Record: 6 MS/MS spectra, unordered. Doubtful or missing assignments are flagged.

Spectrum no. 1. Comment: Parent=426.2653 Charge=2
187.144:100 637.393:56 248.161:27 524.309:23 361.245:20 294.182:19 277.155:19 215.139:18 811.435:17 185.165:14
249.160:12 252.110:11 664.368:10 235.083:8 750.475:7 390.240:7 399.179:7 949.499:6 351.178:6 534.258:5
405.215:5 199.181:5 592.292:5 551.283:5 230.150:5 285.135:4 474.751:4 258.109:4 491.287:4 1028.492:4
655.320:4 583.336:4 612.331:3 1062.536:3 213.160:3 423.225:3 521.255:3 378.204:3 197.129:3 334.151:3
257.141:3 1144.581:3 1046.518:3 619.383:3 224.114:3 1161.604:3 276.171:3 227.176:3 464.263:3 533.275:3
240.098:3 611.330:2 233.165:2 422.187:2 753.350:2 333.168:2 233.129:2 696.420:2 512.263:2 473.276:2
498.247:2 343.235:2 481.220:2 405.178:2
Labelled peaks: 248.161 y2, 361.245 y3, 524.309 y4, 637.393 y5, 750.475 y6, 215.139 b2, 491.287 b4, 230.150 y2-H2O, 343.235 y3-H2O, 619.383 y5-H2O, 197.129 b2-H2O, 473.276 b4-H2O, 187.144 a2, 199.181 int(LL-CO), 227.176 int(LL), 249.160 int(LY-CO), 277.155 int(LY), 378.204 int(YLT), 390.240 int(LLY)
Proposed peptide: TLLYLTK
Confidence: 0.95
Modified residues: none; Formula: C41H70N8O11; Mass error: -0.4 ppm; Organism: Saccharomyces cerevisiae; Order not shown by the fragments: T6-K7

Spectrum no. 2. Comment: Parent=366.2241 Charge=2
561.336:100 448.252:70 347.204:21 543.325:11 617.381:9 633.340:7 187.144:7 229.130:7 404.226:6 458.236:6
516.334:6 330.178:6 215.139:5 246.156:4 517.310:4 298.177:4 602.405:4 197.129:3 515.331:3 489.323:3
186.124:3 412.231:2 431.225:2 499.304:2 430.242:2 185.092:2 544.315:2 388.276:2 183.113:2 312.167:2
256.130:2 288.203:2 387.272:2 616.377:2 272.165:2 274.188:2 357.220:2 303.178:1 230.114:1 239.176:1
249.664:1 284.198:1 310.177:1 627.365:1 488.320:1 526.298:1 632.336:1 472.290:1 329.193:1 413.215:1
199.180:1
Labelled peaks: 246.156 y2, 347.204 y3, 448.252 y4, 561.336 y5, 284.198 b3, 229.130 y2-NH3, 329.193 y3-H2O, 330.178 y3-NH3, 430.242 y4-H2O, 431.225 y4-NH3, 543.325 y5-H2O, 544.315 y5-NH3, 272.165 y5-H2O^2, 357.220 precursor-H2O^2, 187.144 int(LT-CO), 197.129 int(LT-H2O), 215.139 int(LT)
Proposed peptide: GILTTAR
Confidence: 0.80

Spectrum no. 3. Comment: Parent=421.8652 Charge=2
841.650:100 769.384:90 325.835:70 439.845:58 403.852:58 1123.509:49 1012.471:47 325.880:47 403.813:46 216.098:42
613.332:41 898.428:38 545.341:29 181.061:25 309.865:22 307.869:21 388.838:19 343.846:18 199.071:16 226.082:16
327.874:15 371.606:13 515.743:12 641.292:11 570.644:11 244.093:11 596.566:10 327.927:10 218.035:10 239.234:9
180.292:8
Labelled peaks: no ion series assigned
Proposed peptide: unknown

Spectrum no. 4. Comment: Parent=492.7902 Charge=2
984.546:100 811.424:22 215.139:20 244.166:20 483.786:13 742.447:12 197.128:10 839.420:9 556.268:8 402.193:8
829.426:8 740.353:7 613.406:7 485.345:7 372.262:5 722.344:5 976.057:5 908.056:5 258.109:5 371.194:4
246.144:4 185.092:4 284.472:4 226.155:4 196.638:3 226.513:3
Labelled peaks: 244.166 y2, 372.262 y3, 485.345 y4, 613.406 y5, 742.447 y6, 226.155 y2-H2O, 215.139 a2, 483.786 precursor-H2O^2, 371.194 int(LEQ)
Proposed peptide: ELEQIKPK
Confidence: 0.98
Modified residues: none; Formula: C44H77N11O14; Mass error: +0.7 ppm; Organism: Saccharomyces cerevisiae; Order not shown by the fragments: E1-L2, P7-K8

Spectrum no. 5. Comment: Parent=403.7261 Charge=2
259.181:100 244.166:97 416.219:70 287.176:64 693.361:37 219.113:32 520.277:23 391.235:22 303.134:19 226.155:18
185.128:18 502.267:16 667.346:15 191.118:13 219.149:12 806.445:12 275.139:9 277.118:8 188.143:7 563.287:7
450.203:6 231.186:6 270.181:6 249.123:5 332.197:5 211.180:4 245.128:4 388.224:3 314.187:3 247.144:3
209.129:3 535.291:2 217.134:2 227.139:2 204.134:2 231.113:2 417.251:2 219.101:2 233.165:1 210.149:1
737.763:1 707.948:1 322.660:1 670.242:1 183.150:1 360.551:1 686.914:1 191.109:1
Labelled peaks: no ion series assigned
Proposed peptide: no peptide assigned

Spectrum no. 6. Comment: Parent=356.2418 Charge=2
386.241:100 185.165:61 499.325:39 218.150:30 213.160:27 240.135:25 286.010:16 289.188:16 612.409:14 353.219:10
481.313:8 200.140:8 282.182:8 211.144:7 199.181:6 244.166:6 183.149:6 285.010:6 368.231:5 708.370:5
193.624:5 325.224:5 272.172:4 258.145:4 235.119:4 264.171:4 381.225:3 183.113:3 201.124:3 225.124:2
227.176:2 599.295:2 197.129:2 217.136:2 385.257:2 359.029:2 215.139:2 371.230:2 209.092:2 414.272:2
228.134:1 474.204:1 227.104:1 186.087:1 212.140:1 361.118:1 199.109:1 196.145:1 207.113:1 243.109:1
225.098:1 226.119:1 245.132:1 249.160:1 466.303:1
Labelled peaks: 218.150 y2, 289.188 y3, 386.241 y4, 193.624 y4^2, 499.325 y5, 612.409 y6, 213.160 b2, 200.140 y2-H2O, 201.124 y2-NH3, 368.231 y4-H2O, 185.165 a2, 183.149 int(LP-CO), 199.181 int(LL-CO), 211.144 int(LP), 227.176 int(LL), 240.135 int(PAA), 282.182 int(LPA), 353.219 int(LPAA)
Proposed peptide: VLLPAAK
Confidence: 0.75
Could also be: VILPAAK [0.15]

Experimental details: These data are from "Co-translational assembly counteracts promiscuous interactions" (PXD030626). Biological source: Saccharomyces cerevisiae. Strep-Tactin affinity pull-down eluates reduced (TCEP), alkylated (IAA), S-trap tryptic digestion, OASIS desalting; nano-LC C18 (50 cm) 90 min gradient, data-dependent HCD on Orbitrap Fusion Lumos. Enzyme: trypsin. The data come from Orbitrap Fusion Lumos. Charge deconvolution was applied to those fragments whose charge was readable.